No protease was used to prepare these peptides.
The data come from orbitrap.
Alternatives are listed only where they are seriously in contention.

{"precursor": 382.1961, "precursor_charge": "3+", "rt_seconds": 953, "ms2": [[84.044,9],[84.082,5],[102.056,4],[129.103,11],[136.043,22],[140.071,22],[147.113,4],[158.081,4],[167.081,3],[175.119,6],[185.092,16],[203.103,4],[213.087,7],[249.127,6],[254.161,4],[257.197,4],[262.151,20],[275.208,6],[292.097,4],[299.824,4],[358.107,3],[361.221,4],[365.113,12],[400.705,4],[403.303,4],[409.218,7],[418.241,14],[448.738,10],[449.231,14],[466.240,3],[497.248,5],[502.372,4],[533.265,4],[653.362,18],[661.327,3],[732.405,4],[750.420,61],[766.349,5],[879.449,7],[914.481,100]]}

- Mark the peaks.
  175.119,y1
262.151,y2
361.221,y3
418.241,y4
533.265,y5
661.327,y6
409.218,y7++
914.481,y8
400.705,y7-NH3++
448.738,y8-H2O++
449.231,y8-NH3++
213.087,b2-H2O
466.240,b4-H2O
766.349,b7-H2O
102.056,a1
203.103,a2
254.161,PR internal
497.248,PRQD internal
84.044,imm E-H2O

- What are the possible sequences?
  ETPRQDGVSR - 99%

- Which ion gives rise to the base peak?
  Ion: y8. m/z: 914.481. Corresponds to the last 8 residues (PRQDGVSR), charge 1+.

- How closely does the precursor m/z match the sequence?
  The m/z calculates to 382.1950, so the error is +2.8 ppm.